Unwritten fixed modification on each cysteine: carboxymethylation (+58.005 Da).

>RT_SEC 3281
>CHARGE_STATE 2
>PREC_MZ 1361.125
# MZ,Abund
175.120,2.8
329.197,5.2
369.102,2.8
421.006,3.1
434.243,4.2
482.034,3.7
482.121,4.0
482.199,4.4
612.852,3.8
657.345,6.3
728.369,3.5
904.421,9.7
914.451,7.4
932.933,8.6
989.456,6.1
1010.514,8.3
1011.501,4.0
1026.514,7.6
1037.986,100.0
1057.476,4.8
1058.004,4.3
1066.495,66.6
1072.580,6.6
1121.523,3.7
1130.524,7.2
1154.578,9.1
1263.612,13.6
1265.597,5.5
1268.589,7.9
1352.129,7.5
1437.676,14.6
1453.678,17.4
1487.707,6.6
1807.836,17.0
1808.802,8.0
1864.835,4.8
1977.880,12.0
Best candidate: GFSGLQGPP[Oxidation]GPP[Oxidation]GSP[Oxidation]GEQGPSGASGP[Oxidation]AGPR, 35%
Observed mass: 2720.235 Da
Identified fragments: y1 175.120, y3 329.197, y7 657.345, y8 728.369, y20++ 904.421, b10 914.451, y21++ 932.933, y22++ 989.456, b11 1011.501, y12 1026.514, y23++ 1037.986, y24-H2O++ 1057.476, y24++ 1066.495, y25-H2O++ 1121.523, y25++ 1130.524, y13 1154.578, y14-H2O 1265.597, b14 1268.589, prec-H2O++ 1352.129, y16 1453.678, y20 1807.836, y21 1864.835, y22 1977.880

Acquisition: The sample was obtained from Sus scrofa. Recorded for this sample: material: small intestinal submucosa; treatment: decellularized (commercial). Proteins were proteolysed with trypsin. The measurements were made on Orbitrap Fusion.